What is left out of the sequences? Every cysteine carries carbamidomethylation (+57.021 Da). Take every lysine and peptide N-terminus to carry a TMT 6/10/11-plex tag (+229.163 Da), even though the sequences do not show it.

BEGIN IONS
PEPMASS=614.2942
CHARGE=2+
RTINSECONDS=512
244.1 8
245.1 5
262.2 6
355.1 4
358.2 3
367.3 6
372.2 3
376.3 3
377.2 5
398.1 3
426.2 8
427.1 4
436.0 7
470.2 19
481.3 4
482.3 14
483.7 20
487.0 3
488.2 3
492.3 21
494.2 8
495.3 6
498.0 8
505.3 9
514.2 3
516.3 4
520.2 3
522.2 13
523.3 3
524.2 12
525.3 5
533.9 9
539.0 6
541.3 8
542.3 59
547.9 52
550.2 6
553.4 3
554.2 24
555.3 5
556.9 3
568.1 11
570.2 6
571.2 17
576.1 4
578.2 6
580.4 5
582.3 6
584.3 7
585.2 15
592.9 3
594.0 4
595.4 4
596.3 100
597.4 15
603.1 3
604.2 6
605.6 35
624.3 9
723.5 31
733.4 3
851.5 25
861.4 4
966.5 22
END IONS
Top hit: HQEVQDQD
Assignment confidence: 99%
Could also be: n/a
Modifications: only the fixed ones
Formula: C47[13C]4H79N14[15N]O20
Cleavages seen: 7 of 7
Source protein: DNA-directed RNA polymerase I subunit RPA43 (POLR1F, Q3B726)
Protein positions: 284-291
Organism: Homo sapiens
Assigned peaks: 596.3 is a3+; 547.9 is b7++; 605.6 is precursor-H2O++; 723.5 is b4+; 851.5 is b5+; 966.5 is b6+; 505.3 is y4+; 624.3 is b3+; 244.1 is y2-H2O+; 262.2 is y2+; 604.2 is y5+; 367.3 is b1+; 377.2 is y3+; 861.4 is y7+; 488.2 is y4-NH3+; 733.4 is y6+

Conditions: Material from Homo sapiens was analysed. Experimental condition: run type: fraction series; strain: Jurkat; material: cells; health: T-cell acute lymphoblastic leukemia cell line; time: 4 hours; tmt channels: vehicle (DMSO) x3, ALV1 1 µM, ALV2 1 µM; fraction: 24. Digestion enzyme: trypsin. The instrument in this experiment was Orbitrap Fusion Lumos; ions were fragmented by CID. Fragments were measured at unit resolution, so match them within 0.5 m/z.